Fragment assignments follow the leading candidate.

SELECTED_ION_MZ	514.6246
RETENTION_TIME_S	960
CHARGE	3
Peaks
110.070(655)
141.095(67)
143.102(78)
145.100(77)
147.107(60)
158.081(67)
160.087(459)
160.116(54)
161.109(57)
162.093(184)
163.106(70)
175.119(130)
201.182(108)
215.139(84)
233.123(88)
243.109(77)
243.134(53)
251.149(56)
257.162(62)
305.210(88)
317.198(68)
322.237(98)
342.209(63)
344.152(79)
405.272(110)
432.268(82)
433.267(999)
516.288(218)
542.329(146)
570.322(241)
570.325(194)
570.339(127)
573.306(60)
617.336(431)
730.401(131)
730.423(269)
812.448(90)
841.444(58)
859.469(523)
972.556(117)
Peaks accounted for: 175.119 is y1, 516.288 is y5, 617.336 is y6, 730.423 is y7, 859.469 is y8, 972.556 is y9, 433.267 is b1, 570.325 is b2, 342.209 is b3 2+, 812.448 is b4, 257.162 is y2-NH3, 841.444 is y8-H2O, 405.272 is a1, 542.329 is a2, 215.139 is int(IT), 243.109 is int(GGQ), 243.134 is int(LE), 251.149 is int(HL), 110.070 is Imm-H, 305.210 is tag ion
Putative peptide: (itraq8)-QHLEITGGQVR
Est. probability: 0.99
PTMs: an iTRAQ 8-plex tag on the N-terminus
Calculated monoisotopic mass: 1540.8628 Da
Precursor mass error: -7.0 ppm
Share of listed intensity explained: 66%
Cleavages seen: 7 of 10
Source protein: Glutamine--tRNA ligase (Qars1, Q8BML9)
Residues: 255-265
Order not fixed by the main ion series: G7-V10

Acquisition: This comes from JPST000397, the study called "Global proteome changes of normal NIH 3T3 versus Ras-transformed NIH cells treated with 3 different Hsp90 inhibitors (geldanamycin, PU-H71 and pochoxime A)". The specimen is from Mus musculus. The sample: material: cultured fibroblast cells; time: 24 h treatment; medium: DMEM with 10% fetal bovine serum; mixed in run: normal NIH-3T3 and Ras-transformed NIH-3T3 cells treated with vehicle (DMSO), geldanamycin, PU-H71 or pochoxime A. Digest: trypsin. Recorded on TripleTOF 5600.